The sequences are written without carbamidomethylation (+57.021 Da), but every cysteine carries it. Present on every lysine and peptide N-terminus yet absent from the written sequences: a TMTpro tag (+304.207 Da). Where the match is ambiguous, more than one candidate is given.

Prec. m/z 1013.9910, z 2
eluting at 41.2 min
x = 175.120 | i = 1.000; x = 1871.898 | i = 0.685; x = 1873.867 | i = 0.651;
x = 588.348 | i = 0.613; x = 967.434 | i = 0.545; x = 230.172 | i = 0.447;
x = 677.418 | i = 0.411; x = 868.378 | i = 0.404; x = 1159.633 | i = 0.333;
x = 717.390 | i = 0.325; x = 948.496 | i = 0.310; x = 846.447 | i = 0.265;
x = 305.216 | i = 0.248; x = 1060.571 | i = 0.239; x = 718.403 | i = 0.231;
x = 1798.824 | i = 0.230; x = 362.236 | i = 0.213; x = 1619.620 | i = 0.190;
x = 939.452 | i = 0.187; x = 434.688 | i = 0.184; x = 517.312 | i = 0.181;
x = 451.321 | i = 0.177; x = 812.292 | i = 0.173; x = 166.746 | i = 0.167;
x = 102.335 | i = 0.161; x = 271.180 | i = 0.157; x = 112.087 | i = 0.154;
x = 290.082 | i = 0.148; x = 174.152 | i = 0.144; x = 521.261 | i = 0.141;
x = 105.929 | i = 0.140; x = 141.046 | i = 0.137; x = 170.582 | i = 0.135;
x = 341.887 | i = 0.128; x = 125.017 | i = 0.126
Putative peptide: GGCCEVITEEASAALR, 90%
Calculated mass: 2025.9784 Da
Matched intensity: 48%
From protein: HECT domain E3 ubiquitin protein ligase 4 (Hectd4, E9Q2E4)
Residues: 2001-2016
Precursor neutral mass: 2025.967 Da
Order not fixed by the main ion series: G2-E5, I7-T8, S12-L15
Fragment matches: {"112.087": "immonium R-NH3", "175.120": "y1", "271.180": "y2-NH3", "290.082": "internal CE", "305.216": "whole tag", "362.236": "b1", "517.312": "y5", "588.348": "y6", "717.390": "y7", "846.447": "y8", "868.378": "b5", "967.434": "b6", "1060.571": "y10", "1159.633": "y11"}

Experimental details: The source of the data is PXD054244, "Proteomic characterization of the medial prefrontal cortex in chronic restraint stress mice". The biological source of the sample is Mus musculus. Experimental condition: material: medial prefrontal cortex. The proteins underwent trypsin digestion. Measured on Orbitrap Fusion Lumos.